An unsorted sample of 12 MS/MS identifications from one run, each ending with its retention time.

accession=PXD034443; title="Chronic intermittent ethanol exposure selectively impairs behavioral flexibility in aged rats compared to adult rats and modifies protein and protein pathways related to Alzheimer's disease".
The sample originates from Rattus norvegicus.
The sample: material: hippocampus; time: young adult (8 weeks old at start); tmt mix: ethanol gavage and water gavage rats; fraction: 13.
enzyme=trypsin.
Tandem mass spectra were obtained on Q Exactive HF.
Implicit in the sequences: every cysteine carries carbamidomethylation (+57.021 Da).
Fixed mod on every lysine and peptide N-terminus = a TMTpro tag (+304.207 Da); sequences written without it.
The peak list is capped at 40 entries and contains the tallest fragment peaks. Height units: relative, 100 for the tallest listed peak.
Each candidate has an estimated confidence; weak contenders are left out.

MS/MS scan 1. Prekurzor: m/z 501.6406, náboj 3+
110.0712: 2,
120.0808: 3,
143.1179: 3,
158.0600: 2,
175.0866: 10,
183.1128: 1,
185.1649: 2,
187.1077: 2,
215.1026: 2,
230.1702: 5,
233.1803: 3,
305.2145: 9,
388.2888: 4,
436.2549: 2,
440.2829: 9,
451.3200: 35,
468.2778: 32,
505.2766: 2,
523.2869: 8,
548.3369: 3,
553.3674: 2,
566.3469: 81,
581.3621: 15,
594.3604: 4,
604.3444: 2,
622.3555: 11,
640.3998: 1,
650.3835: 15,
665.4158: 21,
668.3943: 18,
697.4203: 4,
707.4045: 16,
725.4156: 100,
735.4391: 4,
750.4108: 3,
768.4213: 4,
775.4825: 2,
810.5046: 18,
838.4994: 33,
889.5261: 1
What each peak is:
- 187.1077: VD-CO internal
- 215.1026: VD internal
- 305.2145: whole tag
- 440.2829: a1
- 451.3200: y1
- 468.2778: b1
- 548.3369: y2-H2O
- 553.3674: a2
- 566.3469: y2
- 581.3621: b2
- 640.3998: a3
- 650.3835: b3-H2O
- 665.4158: y3
- 668.3943: b3
- 697.4203: a4
- 707.4045: b4-H2O
- 725.4156: b4
- 810.5046: a5
- 838.4994: b5
Peptide candidates: {"YLSGLVDK": "99%"}
RT (min): 71.9

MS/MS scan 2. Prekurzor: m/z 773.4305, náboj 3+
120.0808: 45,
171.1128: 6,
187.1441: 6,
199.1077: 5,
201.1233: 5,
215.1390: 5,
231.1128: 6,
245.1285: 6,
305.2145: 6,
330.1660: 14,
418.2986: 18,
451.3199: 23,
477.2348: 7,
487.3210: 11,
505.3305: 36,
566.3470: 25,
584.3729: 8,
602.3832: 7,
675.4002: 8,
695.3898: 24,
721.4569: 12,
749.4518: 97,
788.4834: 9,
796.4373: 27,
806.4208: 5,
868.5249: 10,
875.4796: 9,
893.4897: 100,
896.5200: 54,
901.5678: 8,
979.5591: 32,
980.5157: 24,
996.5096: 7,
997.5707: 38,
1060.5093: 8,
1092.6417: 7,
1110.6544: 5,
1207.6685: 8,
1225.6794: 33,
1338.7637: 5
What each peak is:
- 120.0808: immonium F
- 171.1128: PT-CO internal
- 187.1441: TL-CO internal
- 199.1077: PT internal
- 201.1233: LS internal
- 215.1390: TL internal
- 245.1285: PF internal
- 305.2145: whole tag
- 330.1660: TLD internal
- 418.2986: b1
- 451.3199: y1
- 477.2348: FTLD internal
- 487.3210: b2-H2O
- 505.3305: b2
- 566.3470: y2
- 584.3729: b3-H2O
- 602.3832: b3
- 695.3898: y3
- 721.4569: a4
- 749.4518: b4
- 796.4373: y4
- 868.5249: a5
- 875.4796: y5-H2O
- 893.4897: y5
- 896.5200: b5
- 979.5591: b6-H2O
- 980.5157: y6
- 997.5707: b6
- 1092.6417: b7-H2O
- 1110.6544: b7
- 1207.6685: b8-H2O
- 1225.6794: b8
- 1338.7637: b9
Peptide candidates: {"LSPFFTLDLSPTEDK": "99%"}
RT (min): 99.1

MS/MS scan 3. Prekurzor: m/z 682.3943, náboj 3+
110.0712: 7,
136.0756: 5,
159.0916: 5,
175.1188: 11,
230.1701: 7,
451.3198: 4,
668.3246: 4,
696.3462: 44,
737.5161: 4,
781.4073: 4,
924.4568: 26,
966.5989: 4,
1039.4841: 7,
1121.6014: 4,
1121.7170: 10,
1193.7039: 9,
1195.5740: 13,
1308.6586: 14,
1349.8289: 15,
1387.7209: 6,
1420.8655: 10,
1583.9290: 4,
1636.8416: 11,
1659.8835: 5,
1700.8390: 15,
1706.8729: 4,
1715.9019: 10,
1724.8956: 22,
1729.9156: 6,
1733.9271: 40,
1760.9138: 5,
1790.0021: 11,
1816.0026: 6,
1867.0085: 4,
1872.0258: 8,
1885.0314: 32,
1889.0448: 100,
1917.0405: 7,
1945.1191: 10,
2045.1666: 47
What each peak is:
- 136.0756: immonium Y
- 159.0916: immonium W
- 175.1188: y1
- 696.3462: y5
- 737.5161: b1
- 924.4568: y7
- 1039.4841: y8
- 1121.7170: b5
- 1195.5740: y10
- 1308.6586: y11
- 1349.8289: b7
- 1420.8655: b8
- 1583.9290: b9
- 2045.1666: precursor
Peptide candidates: {"KLGVDLDAYTWR": "99%"}
RT (min): 74.0

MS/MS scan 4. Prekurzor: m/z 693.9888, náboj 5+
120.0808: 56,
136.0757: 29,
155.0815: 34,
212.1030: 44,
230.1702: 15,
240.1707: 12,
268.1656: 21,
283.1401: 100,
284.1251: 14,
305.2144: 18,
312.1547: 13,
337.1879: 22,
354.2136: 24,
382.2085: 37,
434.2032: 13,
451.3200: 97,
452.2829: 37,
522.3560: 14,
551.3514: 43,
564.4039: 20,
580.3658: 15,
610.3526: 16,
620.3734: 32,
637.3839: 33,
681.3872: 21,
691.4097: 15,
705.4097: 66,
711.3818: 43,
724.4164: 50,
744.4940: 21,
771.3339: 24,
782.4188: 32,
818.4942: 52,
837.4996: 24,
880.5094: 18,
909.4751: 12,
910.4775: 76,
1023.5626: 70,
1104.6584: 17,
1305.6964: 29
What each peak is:
- 120.0808: immonium F
- 155.0815: PG internal
- 212.1030: PN internal
- 268.1656: PGI internal
- 283.1401: PNA internal
- 305.2144: whole tag
- 382.2085: PNAV internal
- 451.3200: y1
- 452.2829: b1
- 551.3514: b2
- 580.3658: y2
- 637.3839: y3
- 711.3818: b3
- 724.4164: y4
- 782.4188: b4
- 837.4996: y5
- 910.4775: b5
- 1023.5626: b6
- 1104.6584: y8
- 1305.6964: b9
Peptide candidates: {"FVCAQLPNAVLESISVIDTPGILSGEK": "99%"}
RT (min): 106.1

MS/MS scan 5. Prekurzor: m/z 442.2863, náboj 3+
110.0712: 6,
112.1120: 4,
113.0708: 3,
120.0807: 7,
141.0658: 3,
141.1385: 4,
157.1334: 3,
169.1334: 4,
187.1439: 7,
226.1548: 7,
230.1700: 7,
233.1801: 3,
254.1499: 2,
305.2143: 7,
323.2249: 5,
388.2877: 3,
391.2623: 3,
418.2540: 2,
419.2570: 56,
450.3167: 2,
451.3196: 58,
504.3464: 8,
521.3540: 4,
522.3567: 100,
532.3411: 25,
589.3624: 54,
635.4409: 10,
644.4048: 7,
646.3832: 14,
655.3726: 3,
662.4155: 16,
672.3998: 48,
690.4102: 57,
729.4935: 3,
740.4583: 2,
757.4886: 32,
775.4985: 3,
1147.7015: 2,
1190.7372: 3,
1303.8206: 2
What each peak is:
- 305.2143: whole tag
- 391.2623: a1
- 419.2570: b1
- 451.3196: y1
- 504.3464: a2
- 522.3567: y2
- 532.3411: b2
- 589.3624: b3
- 635.4409: y3
- 662.4155: a4
- 672.3998: b4-H2O
- 690.4102: b4
- 775.4985: y5-H2O
Peptide candidates: {"NLGTIAK": "99%"}
RT (min): 52.0

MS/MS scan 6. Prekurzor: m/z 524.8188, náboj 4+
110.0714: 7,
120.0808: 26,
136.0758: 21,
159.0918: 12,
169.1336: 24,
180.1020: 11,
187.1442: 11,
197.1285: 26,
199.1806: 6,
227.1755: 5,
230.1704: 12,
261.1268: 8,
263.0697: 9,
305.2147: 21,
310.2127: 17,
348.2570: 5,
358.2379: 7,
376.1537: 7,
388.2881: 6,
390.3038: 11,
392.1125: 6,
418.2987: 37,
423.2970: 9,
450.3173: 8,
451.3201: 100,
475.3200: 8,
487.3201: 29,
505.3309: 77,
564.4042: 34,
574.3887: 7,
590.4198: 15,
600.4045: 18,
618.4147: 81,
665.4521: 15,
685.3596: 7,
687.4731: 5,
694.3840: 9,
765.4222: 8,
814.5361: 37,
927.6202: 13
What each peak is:
- 169.1336: PV-CO internal
- 197.1285: PV internal
- 199.1806: IL-CO internal
- 227.1755: IL internal
- 261.1268: LM(+15.99) internal
- 263.0697: M(+15.99)D internal
- 305.2147: whole tag
- 310.2127: LPV internal
- 376.1537: LM(+15.99)D internal
- 390.3038: a1
- 392.1125: M(+15.99)DE internal
- 418.2987: b1
- 423.2970: LPVI internal
- 451.3201: y1
- 487.3201: b2-H2O
- 505.3309: b2
- 564.4042: y2
- 590.4198: a3
- 600.4045: b3-H2O
- 618.4147: b3
- 665.4521: y3
- 685.3596: PVILM(+15.99)D internal
- 814.5361: b5
- 927.6202: b6
Peptide candidates: {"ISLPVILM(+15.99)DETLK": "99%"}
RT (min): 96.5

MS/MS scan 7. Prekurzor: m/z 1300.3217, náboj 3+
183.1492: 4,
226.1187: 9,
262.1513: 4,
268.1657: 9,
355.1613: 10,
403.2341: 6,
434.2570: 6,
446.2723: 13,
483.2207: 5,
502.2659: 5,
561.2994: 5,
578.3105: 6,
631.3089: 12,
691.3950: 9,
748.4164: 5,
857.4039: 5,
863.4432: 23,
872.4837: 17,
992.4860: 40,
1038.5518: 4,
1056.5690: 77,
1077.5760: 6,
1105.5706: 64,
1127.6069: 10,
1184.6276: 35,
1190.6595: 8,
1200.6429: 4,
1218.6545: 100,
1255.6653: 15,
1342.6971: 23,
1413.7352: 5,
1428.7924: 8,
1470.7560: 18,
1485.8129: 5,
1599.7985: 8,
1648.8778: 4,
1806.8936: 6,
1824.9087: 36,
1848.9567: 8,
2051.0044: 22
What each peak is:
- 226.1187: PQ internal
- 262.1513: y2
- 268.1657: PLG internal
- 355.1613: EPQ internal
- 434.2570: b1
- 446.2723: y4
- 483.2207: PQEGA internal
- 502.2659: PLGYA internal
- 561.2994: y5
- 578.3105: b3
- 631.3089: PLGYAE internal
- 691.3950: b4
- 748.4164: b5
- 863.4432: b6
- 872.4837: y8
- 992.4860: b7
- 1038.5518: y10-H2O
- 1056.5690: y10
- 1077.5760: a8
- 1105.5706: b8
- 1127.6069: y11
- 1184.6276: y12
- 1190.6595: a9
- 1200.6429: b9-H2O
- 1218.6545: b9
- 1255.6653: y13
- 1342.6971: y14
- 1413.7352: y15
- 1428.7924: b11
- 1470.7560: y16
- 1485.8129: b12
- 1599.7985: y17
- 1648.8778: b13
- 1806.8936: y19-H2O
- 1824.9087: y19
- 1848.9567: b15
- 2051.0044: y21
Peptide candidates: {"EGSLGDELLPLGYAEPEPQEGASAGAPSPTLDLASR": "99%"}
RT (min): 96.2

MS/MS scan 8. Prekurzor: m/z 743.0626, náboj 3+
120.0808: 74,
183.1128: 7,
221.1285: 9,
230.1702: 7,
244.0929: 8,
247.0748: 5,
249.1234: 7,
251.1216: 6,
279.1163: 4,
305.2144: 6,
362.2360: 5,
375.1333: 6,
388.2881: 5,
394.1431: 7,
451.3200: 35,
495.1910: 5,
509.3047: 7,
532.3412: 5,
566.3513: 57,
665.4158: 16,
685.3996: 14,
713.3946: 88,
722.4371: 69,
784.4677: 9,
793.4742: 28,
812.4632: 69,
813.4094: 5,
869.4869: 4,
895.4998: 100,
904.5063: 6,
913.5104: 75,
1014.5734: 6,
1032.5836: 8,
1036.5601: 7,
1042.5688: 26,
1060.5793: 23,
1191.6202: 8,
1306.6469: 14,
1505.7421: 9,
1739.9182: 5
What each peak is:
- 120.0808: immonium F
- 221.1285: TF-CO internal
- 244.0929: DQ internal
- 247.0748: MD internal
- 249.1234: TF internal
- 251.1216: FM-CO internal
- 279.1163: FM internal
- 305.2144: whole tag
- 362.2360: b1
- 375.1333: MDQ internal
- 394.1431: FMD internal
- 451.3200: y1
- 495.1910: TFMD internal
- 509.3047: b2
- 566.3513: y2
- 665.4158: y3
- 685.3996: a4
- 713.3946: b4
- 722.4371: y4
- 784.4677: a5
- 793.4742: y5
- 812.4632: b5
- 895.4998: b6-H2O
- 904.5063: y6-NH3
- 913.5104: b6
- 1032.5836: a7
- 1036.5601: y7
- 1042.5688: b7-H2O
- 1060.5793: b7
- 1191.6202: b8
- 1306.6469: b9
- 1505.7421: b11
Peptide candidates: {"GFGFVTFMDQAGVDK": "99%"}
RT (min): 94.0

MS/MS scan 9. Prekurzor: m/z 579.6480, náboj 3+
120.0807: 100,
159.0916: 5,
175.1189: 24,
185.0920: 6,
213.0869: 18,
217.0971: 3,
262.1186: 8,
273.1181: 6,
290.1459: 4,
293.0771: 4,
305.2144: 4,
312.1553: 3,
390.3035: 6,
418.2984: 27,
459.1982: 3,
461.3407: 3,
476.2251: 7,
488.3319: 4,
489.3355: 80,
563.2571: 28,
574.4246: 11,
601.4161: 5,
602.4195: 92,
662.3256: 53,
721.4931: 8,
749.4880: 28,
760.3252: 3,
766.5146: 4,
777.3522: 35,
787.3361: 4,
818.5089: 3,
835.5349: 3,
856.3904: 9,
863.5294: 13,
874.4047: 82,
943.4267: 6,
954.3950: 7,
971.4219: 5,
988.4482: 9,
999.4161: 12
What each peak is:
- 120.0807: immonium F
- 159.0916: immonium W
- 175.1189: y1
- 185.0920: PD-CO internal
- 213.0869: PD internal
- 262.1186: FN internal
- 273.1181: y2-NH3
- 290.1459: y2
- 305.2144: whole tag
- 312.1553: PDV internal
- 390.3035: a1
- 418.2984: b1
- 459.1982: y3-NH3
- 461.3407: a2
- 476.2251: y3
- 489.3355: b2
- 563.2571: y4
- 574.4246: a3
- 602.4195: b3
- 662.3256: y5
- 721.4931: a4
- 749.4880: b4
- 760.3252: y6-NH3
- 777.3522: y6
- 835.5349: a5
- 856.3904: y7-H2O
- 863.5294: b5
- 874.4047: y7
- 971.4219: y8-NH3
- 988.4482: y8
Peptide candidates: {"LALFNPDVSWDR": "99%"}
RT (min): 90.9

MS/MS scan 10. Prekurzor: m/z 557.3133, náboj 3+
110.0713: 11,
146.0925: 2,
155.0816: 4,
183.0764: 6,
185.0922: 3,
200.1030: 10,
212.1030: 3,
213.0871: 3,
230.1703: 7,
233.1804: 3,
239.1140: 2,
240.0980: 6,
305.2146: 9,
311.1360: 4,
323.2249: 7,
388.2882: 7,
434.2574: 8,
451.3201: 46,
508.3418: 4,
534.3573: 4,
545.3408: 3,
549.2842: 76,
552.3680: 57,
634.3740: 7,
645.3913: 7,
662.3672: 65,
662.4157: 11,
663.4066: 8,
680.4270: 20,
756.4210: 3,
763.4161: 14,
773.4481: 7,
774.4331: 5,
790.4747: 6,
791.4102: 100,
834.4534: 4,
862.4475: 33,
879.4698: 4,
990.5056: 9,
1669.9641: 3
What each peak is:
- 200.1030: AQ internal
- 305.2146: whole tag
- 434.2574: b1
- 451.3201: y1
- 534.3573: y2-H2O
- 549.2842: b2
- 552.3680: y2
- 634.3740: a3
- 662.3672: b3
- 662.4157: y3-H2O
- 663.4066: y3-NH3
- 680.4270: y3
- 763.4161: a4
- 790.4747: y4-H2O
- 791.4102: b4
- 834.4534: a5
- 862.4475: b5
- 990.5056: b6
Peptide candidates: {"EDLEAQQTK": "99%"}
RT (min): 38.6

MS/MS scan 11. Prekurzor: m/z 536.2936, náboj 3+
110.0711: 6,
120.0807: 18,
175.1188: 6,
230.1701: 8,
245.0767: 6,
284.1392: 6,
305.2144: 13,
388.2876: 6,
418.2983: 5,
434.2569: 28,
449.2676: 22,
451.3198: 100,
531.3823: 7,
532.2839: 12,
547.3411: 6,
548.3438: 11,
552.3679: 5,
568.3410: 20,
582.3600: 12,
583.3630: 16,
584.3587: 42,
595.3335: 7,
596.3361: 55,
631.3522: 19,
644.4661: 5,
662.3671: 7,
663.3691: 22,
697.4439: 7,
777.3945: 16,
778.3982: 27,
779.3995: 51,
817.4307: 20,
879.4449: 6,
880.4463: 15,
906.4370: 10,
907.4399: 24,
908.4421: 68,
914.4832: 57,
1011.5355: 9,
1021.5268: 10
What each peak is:
- 120.0807: immonium F
- 175.1188: y1
- 305.2144: whole tag
- 449.2676: b2
- 532.2839: y4
- 568.3410: a3
- 596.3361: b3
- 631.3522: y5
- 817.4307: y6
- 914.4832: y7
- 1011.5355: y8
Peptide candidates: {"GSFPPWVQQTR": "99%"}
RT (min): 65.8

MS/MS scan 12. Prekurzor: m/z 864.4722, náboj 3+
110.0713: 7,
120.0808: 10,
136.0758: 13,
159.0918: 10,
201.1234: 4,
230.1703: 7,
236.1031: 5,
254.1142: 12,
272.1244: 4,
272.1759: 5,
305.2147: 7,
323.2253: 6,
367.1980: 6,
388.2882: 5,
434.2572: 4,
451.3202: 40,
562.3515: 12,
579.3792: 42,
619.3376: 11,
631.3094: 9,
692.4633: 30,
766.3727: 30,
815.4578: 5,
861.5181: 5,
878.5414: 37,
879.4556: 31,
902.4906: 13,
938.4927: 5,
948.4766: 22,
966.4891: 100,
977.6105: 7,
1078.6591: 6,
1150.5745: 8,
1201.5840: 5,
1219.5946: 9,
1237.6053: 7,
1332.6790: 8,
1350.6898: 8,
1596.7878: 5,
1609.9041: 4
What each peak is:
- 136.0758: immonium Y
- 159.0918: immonium W
- 201.1234: LS internal
- 254.1142: SPS-H2O internal
- 272.1244: SPS internal
- 305.2147: whole tag
- 434.2572: b1
- 451.3202: y1
- 562.3515: y2-NH3
- 579.3792: y2
- 619.3376: b3
- 692.4633: y3
- 766.3727: b4
- 815.4578: b5-CH4SO
- 861.5181: y4-NH3
- 878.5414: y4
- 879.4556: b5
- 902.4906: b6-CH4SO
- 938.4927: a6
- 948.4766: b6-H2O
- 966.4891: b6
- 977.6105: y5
- 1078.6591: y6
- 1150.5745: b8
- 1219.5946: b9-H2O
- 1237.6053: b9
- 1332.6790: b10-H2O
- 1350.6898: b10
- 1596.7878: b12-H2O
Peptide candidates: {"EGQM(+15.99)LSPSSLYTVWLQK": "99%"}
RT (min): 93.6